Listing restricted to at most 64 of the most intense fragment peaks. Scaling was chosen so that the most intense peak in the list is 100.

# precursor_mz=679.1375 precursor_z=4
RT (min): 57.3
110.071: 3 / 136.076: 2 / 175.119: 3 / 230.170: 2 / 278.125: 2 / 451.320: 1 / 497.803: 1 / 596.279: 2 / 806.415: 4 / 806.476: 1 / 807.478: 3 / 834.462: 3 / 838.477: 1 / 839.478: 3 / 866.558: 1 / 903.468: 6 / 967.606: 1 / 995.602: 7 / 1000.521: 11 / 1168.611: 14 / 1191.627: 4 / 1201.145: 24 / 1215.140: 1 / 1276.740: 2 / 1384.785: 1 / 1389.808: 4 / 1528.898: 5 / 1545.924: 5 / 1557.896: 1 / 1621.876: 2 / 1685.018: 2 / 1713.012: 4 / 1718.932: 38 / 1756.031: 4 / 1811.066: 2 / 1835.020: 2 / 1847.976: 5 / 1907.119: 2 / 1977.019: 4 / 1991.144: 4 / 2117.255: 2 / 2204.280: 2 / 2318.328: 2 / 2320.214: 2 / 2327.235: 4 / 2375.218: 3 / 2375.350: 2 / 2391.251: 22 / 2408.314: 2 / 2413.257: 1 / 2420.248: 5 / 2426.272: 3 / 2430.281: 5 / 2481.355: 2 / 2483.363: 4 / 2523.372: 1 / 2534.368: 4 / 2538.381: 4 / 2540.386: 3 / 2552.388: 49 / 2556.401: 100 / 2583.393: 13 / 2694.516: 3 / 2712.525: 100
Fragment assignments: {"175.119": "y1 +R", "596.279": "y6", "806.415": "y8 +PI", "903.468": "y9 +P", "1000.521": "y10 +P", "1168.611": "y12 +PA", "1621.876": "y16", "1718.932": "y17 +P", "1847.976": "y18 +E", "1977.019": "y19 +E", "866.558": "b2 +[TMTpro]-K[TMTpro]E", "995.602": "b3 +E", "1276.740": "b6 +PPS", "1545.924": "b8 +LR", "1811.066": "b11 +PAP", "1528.898": "b8-NH3", "967.606": "a3", "136.076": "imm(Y)"}
Best candidate: [TMTpro]-K[TMTpro]EEPPSLRPAPPPISGGGYR
Probability: 0.99
Modified residues: a TMTpro tag on the N-terminus and a TMTpro tag on K1
Formula: C110[13C]14H199N29[15N]4O34
Monoisotopic mass: 2712.5208 Da
Matched intensity: 22%
Backbone bonds with an ion: 11 of 19
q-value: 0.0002
Protein match: Fibrinogen beta chain (Fgb, P14480)
Location: 41-60
Observed mass: 2712.521 Da
Residues whose order the peaks leave open: P5-S6, L7-R8, P9-A10, P13-I14, S15-Y19

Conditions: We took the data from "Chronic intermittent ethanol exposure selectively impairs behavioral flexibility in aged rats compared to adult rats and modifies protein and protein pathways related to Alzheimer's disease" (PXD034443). Origin (species): Rattus norvegicus. Recorded for this sample: material: hippocampus; time: young adult (8 weeks old at start); tmt mix: ethanol gavage and water gavage rats; fraction: 7. Peptides were produced with trypsin as the protease. Which instrument? Q Exactive HF.